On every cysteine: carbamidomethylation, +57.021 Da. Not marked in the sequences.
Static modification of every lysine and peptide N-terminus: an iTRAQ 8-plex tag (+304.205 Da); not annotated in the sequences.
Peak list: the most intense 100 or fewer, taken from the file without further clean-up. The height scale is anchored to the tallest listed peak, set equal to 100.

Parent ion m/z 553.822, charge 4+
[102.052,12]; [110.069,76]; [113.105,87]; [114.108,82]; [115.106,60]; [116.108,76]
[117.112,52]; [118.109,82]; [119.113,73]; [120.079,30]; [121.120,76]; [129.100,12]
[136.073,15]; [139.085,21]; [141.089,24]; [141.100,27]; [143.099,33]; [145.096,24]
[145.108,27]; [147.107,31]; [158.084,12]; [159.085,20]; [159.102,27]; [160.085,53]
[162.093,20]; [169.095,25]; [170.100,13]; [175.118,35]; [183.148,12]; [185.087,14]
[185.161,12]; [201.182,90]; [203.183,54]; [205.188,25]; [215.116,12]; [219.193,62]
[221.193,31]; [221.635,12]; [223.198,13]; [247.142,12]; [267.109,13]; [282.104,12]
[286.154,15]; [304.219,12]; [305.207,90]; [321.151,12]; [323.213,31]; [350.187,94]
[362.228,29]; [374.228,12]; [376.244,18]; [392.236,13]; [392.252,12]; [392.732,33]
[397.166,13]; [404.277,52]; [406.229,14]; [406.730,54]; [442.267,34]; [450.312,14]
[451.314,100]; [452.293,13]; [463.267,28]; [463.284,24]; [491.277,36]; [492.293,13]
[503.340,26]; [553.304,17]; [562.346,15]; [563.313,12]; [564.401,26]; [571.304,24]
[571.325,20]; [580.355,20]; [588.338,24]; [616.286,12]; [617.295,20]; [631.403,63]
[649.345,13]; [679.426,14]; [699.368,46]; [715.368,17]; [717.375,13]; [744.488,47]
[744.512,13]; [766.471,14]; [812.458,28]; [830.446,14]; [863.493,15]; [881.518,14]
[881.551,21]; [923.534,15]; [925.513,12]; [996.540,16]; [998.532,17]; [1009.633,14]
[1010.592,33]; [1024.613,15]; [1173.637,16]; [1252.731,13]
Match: HEQILVLDPPSDLK
Probability: 99%
Modifications: only the fixed ones
Explained intensity: 40%
Backbone bonds with an ion: 12 of 13
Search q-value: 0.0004
Protein match: Vesicle-associated membrane protein-associated protein A (Vapa, Q9WV55)
Residues: 11-24
Species: Mus musculus
Fragment annotation: y1 +K 451.314, y2 +L 564.401, y3 +D 679.426, y4 +S 766.471, y5 +P 863.493, b1 +H 442.267, b1^2+ 221.635, b2 +E 571.304, b2^2+ 286.154, b3 +Q 699.368, b3^2+ 350.187, b4 +I 812.458, b4^2+ 406.730, b5^2+ +L 463.267, b6 +V 1024.613, b8 +LD 1252.731, immonium H 110.069, reporter ion 113.105, reporter ion 114.108, reporter ion 115.106, reporter ion 116.108, reporter ion 117.112, reporter ion 118.109, reporter ion 119.113, reporter ion 121.120

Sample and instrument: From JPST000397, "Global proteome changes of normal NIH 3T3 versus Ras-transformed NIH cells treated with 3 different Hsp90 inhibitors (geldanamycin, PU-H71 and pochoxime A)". This sample is of Mus musculus origin. The digest was prepared with trypsin. Instrument for these spectra: TripleTOF 5600.